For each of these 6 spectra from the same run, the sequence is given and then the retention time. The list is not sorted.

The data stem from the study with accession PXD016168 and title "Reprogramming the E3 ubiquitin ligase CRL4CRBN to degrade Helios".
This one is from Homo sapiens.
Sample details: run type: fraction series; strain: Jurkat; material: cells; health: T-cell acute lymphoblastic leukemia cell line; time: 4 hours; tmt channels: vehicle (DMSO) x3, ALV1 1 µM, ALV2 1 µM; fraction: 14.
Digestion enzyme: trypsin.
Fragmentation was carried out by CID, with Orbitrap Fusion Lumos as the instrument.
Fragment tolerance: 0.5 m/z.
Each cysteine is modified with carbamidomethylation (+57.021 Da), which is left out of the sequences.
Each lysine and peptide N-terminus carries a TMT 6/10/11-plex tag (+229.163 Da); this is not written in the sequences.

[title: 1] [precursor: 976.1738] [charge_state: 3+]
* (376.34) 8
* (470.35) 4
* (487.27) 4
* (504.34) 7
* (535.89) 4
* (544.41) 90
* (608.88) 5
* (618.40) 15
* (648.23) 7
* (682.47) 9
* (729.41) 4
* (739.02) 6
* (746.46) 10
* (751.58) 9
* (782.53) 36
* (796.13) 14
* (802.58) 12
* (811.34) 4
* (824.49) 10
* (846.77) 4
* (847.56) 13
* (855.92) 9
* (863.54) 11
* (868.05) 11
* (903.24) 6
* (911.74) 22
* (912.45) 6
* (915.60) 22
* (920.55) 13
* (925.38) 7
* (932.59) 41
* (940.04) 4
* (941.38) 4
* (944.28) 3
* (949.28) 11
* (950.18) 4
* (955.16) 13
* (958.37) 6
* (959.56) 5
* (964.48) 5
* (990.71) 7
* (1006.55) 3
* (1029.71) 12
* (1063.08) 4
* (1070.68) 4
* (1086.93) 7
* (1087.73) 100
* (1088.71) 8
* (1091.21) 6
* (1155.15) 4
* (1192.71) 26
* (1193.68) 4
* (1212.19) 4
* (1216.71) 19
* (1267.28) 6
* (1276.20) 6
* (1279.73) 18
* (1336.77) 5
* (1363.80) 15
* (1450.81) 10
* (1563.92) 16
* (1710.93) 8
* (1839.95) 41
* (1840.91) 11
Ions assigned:
376.34,y(1)
504.34,y(2)
618.40,y(3)
746.46,y(4)
990.71,y(6)
1087.73,y(7)
544.41,y(7) 2+
1216.71,y(8)
608.88,y(8) 2+
1363.80,y(9)
682.47,y(9) 2+
739.02,y(10) 2+
796.13,y(11) 2+
824.49,y(12) 2+
868.05,y(13) 2+
949.28,y(14) 2+
1006.55,y(15) 2+
1063.08,y(16) 2+
802.58,b(6)
915.60,b(7)
1029.71,b(8)
1192.71,b(9)
1279.73,b(10)
1336.77,b(11)
1450.81,b(12)
1563.92,b(13)
782.53,b(13) 2+
1710.93,b(14)
855.92,b(14) 2+
1839.95,b(15)
920.55,b(15) 2+
1091.21,b(18) 2+
1155.15,b(19) 2+
1276.20,b(21) 2+
729.41,y(4)-NH3
1070.68,y(7)-NH3
911.74,b(15)-H2O 2+
1267.28,b(21)-H2O 2+
1088.71,y(7) 13C
1193.68,b(9) 13C
1840.91,b(15) 13C
Interpretation: LGSSDILNYSGNLM[+15.9949]EPPFQNQK (almost certain)
tR = 176.9 min

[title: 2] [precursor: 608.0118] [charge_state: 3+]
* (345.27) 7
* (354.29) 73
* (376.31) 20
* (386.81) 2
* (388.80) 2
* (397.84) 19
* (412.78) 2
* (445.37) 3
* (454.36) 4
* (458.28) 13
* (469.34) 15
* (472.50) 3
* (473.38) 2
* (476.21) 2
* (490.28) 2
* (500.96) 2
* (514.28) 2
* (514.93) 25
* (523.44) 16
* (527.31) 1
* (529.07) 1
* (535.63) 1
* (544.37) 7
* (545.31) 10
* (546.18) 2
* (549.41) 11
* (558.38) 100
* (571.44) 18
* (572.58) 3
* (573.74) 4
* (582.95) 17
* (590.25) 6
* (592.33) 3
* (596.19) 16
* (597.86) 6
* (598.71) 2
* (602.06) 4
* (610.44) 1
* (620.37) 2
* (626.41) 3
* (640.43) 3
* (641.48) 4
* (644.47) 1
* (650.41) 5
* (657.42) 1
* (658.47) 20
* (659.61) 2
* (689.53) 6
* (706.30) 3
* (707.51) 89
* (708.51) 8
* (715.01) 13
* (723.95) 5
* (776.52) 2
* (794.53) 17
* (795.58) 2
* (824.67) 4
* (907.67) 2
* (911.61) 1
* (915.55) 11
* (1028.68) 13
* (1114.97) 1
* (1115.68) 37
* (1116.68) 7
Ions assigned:
376.31,y(1)
523.44,y(2)
707.51,y(4)
354.29,y(4) 2+
794.53,y(5)
397.84,y(5) 2+
907.67,y(6)
582.95,y(8) 2+
626.41,y(9) 2+
472.50,b(2)
571.44,b(3)
658.47,b(4)
915.55,b(6)
458.28,b(6) 2+
1028.68,b(7)
514.93,b(7) 2+
1115.68,b(8)
558.38,b(8) 2+
650.41,b(10) 2+
689.53,y(4)-H2O
776.52,y(5)-H2O
445.37,y(6)-H2O 2+
640.43,b(4)-H2O
549.41,b(8)-H2O 2+
597.86,b(9)-H2O 2+
715.01,b(11)-H2O 2+
572.58,b(3) 13C
659.61,b(4) 13C
708.51,y(4) 13C
795.58,y(5) 13C
1116.68,b(8) 13C
Interpretation: ELVSPCLSPSFK (almost certain)
tR = 146.7 min

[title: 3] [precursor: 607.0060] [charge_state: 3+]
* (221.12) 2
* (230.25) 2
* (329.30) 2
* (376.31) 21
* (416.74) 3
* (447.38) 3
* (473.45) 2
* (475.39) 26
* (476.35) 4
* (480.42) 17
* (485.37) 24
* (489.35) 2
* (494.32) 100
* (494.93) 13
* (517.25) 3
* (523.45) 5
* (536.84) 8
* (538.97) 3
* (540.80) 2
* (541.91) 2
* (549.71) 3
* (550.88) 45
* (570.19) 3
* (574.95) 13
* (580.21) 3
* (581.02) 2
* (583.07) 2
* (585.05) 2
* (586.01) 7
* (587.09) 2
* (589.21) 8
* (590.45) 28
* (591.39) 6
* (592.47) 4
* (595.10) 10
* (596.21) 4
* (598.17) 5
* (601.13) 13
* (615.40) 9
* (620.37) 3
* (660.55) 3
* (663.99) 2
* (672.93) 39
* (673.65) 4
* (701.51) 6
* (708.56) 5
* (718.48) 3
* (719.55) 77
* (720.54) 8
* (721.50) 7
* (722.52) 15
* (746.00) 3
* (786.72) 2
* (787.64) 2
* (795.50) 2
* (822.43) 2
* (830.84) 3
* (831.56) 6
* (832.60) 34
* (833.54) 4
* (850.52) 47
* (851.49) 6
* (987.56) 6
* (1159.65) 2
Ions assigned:
376.31,y(1)
475.39,y(2)
590.45,y(3)
719.55,y(4)
832.60,y(5)
746.00,y(11) 2+
329.30,b(1)
473.45,b(3)
620.37,b(4)
721.50,b(5)
850.52,b(6)
987.56,b(7)
494.32,b(7) 2+
550.88,b(8) 2+
615.40,b(9) 2+
672.93,b(10) 2+
722.52,b(11) 2+
701.51,y(4)-H2O
485.37,y(6) 2+ or b(7)-H2O 2+
601.13,precursor-H2O 3+
720.54,y(4) 13C
833.54,y(5) 13C
851.49,b(6) 13C
Interpretation: VSGFTEHIEDVK (almost certain)
tR = 91.4 min

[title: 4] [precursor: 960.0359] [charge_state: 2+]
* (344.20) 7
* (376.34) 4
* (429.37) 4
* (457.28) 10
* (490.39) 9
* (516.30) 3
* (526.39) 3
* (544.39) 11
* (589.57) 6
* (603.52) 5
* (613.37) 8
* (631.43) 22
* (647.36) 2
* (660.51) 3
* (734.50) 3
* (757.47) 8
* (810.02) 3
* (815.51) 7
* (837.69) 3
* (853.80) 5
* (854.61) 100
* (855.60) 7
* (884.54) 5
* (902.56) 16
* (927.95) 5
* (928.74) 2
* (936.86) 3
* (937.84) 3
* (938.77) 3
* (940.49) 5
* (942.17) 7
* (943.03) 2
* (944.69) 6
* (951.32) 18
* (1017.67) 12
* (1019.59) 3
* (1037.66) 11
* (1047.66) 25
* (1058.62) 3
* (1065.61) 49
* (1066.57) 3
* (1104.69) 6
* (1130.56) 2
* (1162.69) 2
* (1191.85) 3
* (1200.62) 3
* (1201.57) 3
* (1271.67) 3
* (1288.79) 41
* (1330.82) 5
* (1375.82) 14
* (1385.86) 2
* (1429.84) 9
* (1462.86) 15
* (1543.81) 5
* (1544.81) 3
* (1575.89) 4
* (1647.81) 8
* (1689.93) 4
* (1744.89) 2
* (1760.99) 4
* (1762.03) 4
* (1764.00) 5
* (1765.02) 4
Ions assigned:
376.34,y(1)
490.39,y(2)
589.57,y(3)
660.51,y(4)
757.47,y(5)
854.61,y(6)
1017.67,y(7)
1104.69,y(8)
1191.85,y(9)
1288.79,y(10)
1375.82,y(11)
1462.86,y(12)
1575.89,y(13)
344.20,b(1)
457.28,b(2)
544.39,b(3)
631.43,b(4)
815.51,b(6)
902.56,b(7)
1065.61,b(8)
1162.69,b(9)
1330.82,b(11)
1429.84,b(12)
1543.81,b(13)
1271.67,y(10)-NH3
526.39,b(3)-H2O
613.37,b(4)-H2O
884.54,b(7)-H2O
1047.66,b(8)-H2O
429.37,a(2)
603.52,a(4)
1037.66,a(8)
951.32,precursor-H2O 2+
855.60,y(6) 13C
1066.57,b(8) 13C
1544.81,b(13) 13C
Interpretation: NLSSPSSYPPAVNK (almost certain)
tR = 75.3 min

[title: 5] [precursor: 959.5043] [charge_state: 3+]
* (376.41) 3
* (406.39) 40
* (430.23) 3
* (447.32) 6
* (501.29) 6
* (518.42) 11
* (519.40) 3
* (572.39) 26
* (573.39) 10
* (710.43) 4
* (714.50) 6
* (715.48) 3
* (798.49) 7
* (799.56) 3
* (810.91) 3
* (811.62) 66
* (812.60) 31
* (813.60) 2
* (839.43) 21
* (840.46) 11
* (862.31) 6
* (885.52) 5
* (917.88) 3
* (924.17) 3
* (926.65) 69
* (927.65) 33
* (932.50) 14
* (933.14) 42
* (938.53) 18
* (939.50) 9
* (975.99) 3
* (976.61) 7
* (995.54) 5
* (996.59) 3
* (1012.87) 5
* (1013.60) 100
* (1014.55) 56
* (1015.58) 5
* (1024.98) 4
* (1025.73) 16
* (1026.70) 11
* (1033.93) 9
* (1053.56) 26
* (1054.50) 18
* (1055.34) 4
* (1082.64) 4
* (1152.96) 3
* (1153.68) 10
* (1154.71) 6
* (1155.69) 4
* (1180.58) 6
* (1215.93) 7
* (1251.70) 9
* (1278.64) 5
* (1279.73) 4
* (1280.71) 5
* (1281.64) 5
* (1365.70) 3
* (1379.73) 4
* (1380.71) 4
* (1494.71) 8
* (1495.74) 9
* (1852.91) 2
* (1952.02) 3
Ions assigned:
376.41,y(1)
447.32,y(2)
518.42,y(3)
714.50,y(5)
811.62,y(6)
406.39,y(6) 2+
926.65,y(7)
1025.73,y(8)
932.50,y(16) 2+
430.23,b(2)
501.29,b(3)
572.39,b(4)
798.49,b(6)
885.52,b(7)
1013.60,b(8)
1278.64,b(11)
1365.70,b(12)
1494.71,b(13)
975.99,b(17) 2+
1033.93,b(18) 2+
995.54,b(8)-H2O
519.40,y(3) 13C
573.39,b(4) 13C
715.48,y(5) 13C
799.56,b(6) 13C
812.60,y(6) 13C
927.65,y(7) 13C
1014.55,b(8) 13C
1026.70,y(8) 13C
1495.74,b(13) 13C
Interpretation: AEAAPESQPPASEDLEVDPPVAAK (almost certain)
tR = 113.0 min

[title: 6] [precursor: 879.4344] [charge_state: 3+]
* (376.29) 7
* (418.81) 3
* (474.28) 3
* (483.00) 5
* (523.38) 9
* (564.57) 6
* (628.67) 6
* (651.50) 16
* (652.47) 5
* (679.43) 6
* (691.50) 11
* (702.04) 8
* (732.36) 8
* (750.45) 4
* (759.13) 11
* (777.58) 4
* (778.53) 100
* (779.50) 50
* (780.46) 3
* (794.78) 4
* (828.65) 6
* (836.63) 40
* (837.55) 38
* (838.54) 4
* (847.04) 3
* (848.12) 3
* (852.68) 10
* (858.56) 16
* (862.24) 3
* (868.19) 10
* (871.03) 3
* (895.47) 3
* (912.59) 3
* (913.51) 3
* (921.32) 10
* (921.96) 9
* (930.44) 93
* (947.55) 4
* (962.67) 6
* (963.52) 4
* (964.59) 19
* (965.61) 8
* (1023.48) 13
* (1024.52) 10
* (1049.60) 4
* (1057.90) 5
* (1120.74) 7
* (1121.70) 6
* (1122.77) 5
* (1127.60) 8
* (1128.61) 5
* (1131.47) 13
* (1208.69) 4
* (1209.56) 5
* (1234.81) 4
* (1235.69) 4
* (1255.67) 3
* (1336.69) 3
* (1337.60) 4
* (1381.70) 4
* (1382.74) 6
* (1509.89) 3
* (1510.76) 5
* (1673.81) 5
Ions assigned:
376.29,y(1)
523.38,y(2)
651.50,y(3)
779.50,y(4)
836.63,y(5)
418.81,y(5) 2+
964.59,y(6)
483.00,y(6) 2+
1127.60,y(7)
1255.67,y(8)
702.04,y(9) 2+
759.13,y(10) 2+
679.43,b(4)
778.53,b(5)
962.67,b(7)
1049.60,b(8)
1120.74,b(9)
1234.81,b(10)
1381.70,b(11)
691.50,b(11) 2+
1509.89,b(12)
1131.47,b(18) 2+
947.55,y(6)-NH3
858.56,b(6)-NH3
652.47,y(3) 13C
780.46,y(4) 13C
963.52,b(7) 13C
965.61,y(6) 13C
1121.70,b(9) 13C
1128.61,y(7) 13C
Interpretation: TSNFVPSSANM[+15.9949]QYQGQQM[+15.9949]K (almost certain)
tR = 59.7 min